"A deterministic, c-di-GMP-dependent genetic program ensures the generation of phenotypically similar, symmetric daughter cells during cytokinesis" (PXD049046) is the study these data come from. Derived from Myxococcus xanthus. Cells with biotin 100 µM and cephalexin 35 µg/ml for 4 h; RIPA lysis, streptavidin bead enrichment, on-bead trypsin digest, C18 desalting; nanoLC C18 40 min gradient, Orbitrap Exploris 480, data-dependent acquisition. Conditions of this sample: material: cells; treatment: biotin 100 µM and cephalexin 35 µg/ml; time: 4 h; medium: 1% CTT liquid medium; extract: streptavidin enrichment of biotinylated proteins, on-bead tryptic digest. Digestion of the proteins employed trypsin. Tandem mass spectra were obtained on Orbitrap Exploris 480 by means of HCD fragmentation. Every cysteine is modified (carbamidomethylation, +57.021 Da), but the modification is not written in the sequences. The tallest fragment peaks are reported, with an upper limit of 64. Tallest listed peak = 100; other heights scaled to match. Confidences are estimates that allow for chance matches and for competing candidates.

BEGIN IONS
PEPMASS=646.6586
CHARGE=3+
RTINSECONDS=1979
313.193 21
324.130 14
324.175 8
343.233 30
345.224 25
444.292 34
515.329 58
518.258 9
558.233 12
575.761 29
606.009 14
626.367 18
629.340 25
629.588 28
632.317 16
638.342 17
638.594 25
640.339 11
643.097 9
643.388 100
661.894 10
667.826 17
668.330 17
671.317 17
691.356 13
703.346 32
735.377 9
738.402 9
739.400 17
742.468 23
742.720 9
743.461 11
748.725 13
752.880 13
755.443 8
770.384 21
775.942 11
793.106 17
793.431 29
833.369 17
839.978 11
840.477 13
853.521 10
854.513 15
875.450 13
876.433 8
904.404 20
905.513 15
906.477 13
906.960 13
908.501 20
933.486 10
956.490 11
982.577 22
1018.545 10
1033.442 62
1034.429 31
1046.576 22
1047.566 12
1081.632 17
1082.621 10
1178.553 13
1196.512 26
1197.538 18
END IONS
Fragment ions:
345.224 y_3 +IGR
444.292 y_4 +V
515.329 y_5 +A
643.388 y_6 +Q
905.513 y_8 +YV
833.369 b_8
904.404 b_9 +A
1033.442 b_10 +E
1196.512 b_11 +Y
626.367 y_6-NH3
Proposed peptide: LPFDSGSEAEYVQAVIGR (90%)
Chemical formula: C86H132N22O29
Monoisotopic mass: 1936.9531 Da
Matched intensity: 30%
Bond coverage: 8 of 17
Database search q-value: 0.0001
Source protein: Protein kinase (HNV28_36375, A0A7Y4MV01)
Precursor neutral mass: 1936.954 Da
Probable co-eluting peptide: AHDYALVHQDIAAVVEASRPVPVK [z=4] - b_3 324.130, y_3 343.233, b_5 558.233, b_6 671.317, b_7 770.384, y_8 853.521, y_10 1081.632